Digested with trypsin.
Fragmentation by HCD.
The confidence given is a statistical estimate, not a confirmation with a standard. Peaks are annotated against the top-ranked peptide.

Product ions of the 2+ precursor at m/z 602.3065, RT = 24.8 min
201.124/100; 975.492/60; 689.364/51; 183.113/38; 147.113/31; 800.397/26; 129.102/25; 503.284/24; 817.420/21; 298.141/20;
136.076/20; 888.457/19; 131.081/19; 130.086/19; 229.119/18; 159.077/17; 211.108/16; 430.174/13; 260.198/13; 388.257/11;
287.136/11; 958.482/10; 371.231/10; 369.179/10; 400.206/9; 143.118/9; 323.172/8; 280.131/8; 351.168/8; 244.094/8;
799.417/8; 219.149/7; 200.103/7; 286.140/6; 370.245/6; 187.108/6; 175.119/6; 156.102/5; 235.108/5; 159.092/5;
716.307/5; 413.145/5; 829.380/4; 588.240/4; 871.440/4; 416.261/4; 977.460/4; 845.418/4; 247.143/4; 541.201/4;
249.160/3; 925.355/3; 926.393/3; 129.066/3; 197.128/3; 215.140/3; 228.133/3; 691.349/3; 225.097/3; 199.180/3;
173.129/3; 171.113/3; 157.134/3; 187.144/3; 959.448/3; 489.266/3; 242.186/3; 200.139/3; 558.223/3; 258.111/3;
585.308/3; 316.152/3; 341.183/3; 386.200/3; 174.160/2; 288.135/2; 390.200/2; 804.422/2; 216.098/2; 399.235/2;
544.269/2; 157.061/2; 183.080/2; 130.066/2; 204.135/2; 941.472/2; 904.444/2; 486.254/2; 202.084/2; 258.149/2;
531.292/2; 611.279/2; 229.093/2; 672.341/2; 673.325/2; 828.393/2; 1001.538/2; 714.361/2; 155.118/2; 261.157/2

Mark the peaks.
y1 147.113; y2 260.198; y3 388.257; y4 503.284; y5 689.364; y6 817.420; y7 888.457; y8 975.492; b2 229.119; b3 316.152; y1-H2O 129.102; y1-NH3 130.086; y2-H2O 242.186; y3-H2O 370.245; y3-NH3 371.231; y4-NH3 486.254; y5-NH3 672.341; y6-H2O 799.417; y6-NH3 800.397; y6-H2O^2 400.206; y7-NH3 871.440; b2-H2O 211.108; b3-H2O 298.141; b4-H2O 369.179; a2 201.124; internal SA-CO 131.081; internal SA 159.077; internal VS 187.108; internal AQ 200.103; internal DQ-CO 216.098; internal DQ 244.094; internal SAQ 287.136; internal QWD 430.174; immonium W 159.092

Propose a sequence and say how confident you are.
EVSAQWDQLK
Confidence: 99%